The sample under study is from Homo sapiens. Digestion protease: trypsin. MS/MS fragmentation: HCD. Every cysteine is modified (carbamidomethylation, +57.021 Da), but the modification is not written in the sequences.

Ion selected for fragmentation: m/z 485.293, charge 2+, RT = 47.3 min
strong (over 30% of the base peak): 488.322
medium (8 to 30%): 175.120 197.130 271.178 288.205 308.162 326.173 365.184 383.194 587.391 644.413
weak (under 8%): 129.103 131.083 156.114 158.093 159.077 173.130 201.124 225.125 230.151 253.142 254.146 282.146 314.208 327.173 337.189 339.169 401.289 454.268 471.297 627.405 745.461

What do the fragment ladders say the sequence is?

The neutral mass calculated from the precursor m/z 485.293 and charge 2+ is 968.571 Da.

y-ion ladder, read starting at the C-terminus, from H2O plus a proton (19.018):
y1 175.120: +156.102 = R
y2 288.205: +113.085 = L/I
y3 401.289: +113.084 = L/I
y4 488.322: +87.033 = S
y5 587.391: +99.069 = V
y6 644.413: +57.022 = G
y7 745.461: +101.048 = T
Last y ion to whole peptide (MH+): 224.12 = a gap that this step does not resolve

Beginning at a proton (1.007), read the b ions from the N-terminus:
b 225.125: +224.118 = a gap that this step does not resolve
b 326.173: +101.048 = T
b 383.194: +57.021 = G

From these steps alone: <gap 224.118>TGVSLLR. Mass does not tell L from I, so L stands for either.

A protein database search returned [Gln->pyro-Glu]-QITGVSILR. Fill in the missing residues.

224.118 = [Gln->pyro-Glu]-QI (calculated 224.116)
The whole peptide comes to 968.565 Da, against 968.571 measured.

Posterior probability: 0.99
Fragment assignments: int TG-28 (131.083), y1-17 (158.093), int TG (159.077), int SI-28 (173.130), y1 (175.120), a2 (197.130), int SI (201.124), b2 (225.125), y2-17 (271.178), y2 (288.205), b3-18 (308.162), int SIL (314.208), b3 (326.173), b4-18 (365.184), b4 (383.194), y3 (401.289), y4-17 (471.297), y4 (488.322), y5 (587.391), y6 (644.413), y7 (745.461)